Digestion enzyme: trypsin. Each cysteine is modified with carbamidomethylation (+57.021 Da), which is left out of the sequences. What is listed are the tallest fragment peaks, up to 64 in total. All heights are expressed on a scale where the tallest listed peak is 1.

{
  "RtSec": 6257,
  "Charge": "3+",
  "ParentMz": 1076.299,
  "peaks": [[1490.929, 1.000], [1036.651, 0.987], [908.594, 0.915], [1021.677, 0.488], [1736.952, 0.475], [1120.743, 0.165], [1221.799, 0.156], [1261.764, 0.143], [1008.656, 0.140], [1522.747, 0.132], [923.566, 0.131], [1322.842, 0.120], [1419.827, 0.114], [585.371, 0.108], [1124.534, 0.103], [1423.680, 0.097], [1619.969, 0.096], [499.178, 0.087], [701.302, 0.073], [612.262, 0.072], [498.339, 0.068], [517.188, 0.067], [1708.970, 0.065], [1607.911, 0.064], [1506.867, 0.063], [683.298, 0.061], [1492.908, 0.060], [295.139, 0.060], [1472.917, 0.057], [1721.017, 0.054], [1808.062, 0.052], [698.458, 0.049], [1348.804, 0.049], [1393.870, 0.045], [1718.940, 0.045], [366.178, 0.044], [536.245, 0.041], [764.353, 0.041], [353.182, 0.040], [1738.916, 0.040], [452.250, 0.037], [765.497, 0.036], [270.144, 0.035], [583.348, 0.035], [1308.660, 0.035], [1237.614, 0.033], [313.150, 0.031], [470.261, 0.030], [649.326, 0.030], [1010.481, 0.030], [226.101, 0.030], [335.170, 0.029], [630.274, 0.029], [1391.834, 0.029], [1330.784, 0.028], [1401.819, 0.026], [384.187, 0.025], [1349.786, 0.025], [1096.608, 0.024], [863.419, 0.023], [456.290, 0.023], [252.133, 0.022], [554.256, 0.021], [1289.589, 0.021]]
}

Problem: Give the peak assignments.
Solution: [(1490.929, "y14"), (1036.651, "b10"), (908.594, "y8"), (1021.677, "y9"), (1736.952, "b18"), (1120.743, "y10"), (1221.799, "y11"), (1261.764, "b13"), (1008.656, "a10"), (923.566, "b9"), (1322.842, "y12"), (1419.827, "b15"), (585.371, "y5"), (1619.969, "y15"), (498.339, "y4"), (1607.911, "b17"), (1506.867, "b16"), (1472.917, "y14-H2O"), (1721.017, "y16"), (1808.062, "y17"), (698.458, "y6"), (1348.804, "b14"), (1393.870, "y13"), (1718.940, "b18-H2O"), (765.497, "b7"), (270.144, "internal PAT"), (583.348, "internal PATTVL"), (313.150, "internal PGAS"), (470.261, "internal PATTV"), (1391.834, "a15"), (1330.784, "b14-H2O"), (1401.819, "b15-H2O"), (384.187, "internal PGASA"), (456.290, "b4"), (252.133, "internal PAT-H2O")]

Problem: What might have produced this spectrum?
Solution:
1. SLVRPVLSALPGASASTEPATTVLPLLSPILR	99%

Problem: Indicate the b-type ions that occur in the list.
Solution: b4, b7, b9, b10, b13, b14, b15, b16, b17 and b18.